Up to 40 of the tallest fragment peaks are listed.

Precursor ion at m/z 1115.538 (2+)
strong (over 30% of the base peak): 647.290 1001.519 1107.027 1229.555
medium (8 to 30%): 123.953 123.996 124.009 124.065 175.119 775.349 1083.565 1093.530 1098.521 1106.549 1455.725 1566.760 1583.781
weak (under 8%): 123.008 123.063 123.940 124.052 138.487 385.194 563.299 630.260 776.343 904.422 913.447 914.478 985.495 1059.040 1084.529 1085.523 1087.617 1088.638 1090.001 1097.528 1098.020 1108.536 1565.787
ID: NNRFDQPIEDSHTLGTVMR (0.90)
From protein: Sulfatase (Amuc_0451, B2UNH7); Observed mass: 2229.061 Da
Fragment assignments: y1 = 175.119, y5 = 563.299, y9 = 1001.519, y13 = 1455.725, y14 = 1583.781, b3 = 385.194, b5 = 647.290, b6 = 775.349, b10 = 1229.555, y14-H2O = 1565.787, y14-NH3 = 1566.760, b5-NH3 = 630.260, b16-H2O 2+ = 904.422, parent-NH3 2+ = 1107.027

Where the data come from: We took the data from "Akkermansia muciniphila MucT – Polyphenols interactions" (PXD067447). Origin (species): Akkermansia muciniphila ATCC BAA-835. Proteins were proteolysed with trypsin. Fragmentation: HCD; instrument: Orbitrap Exploris 480.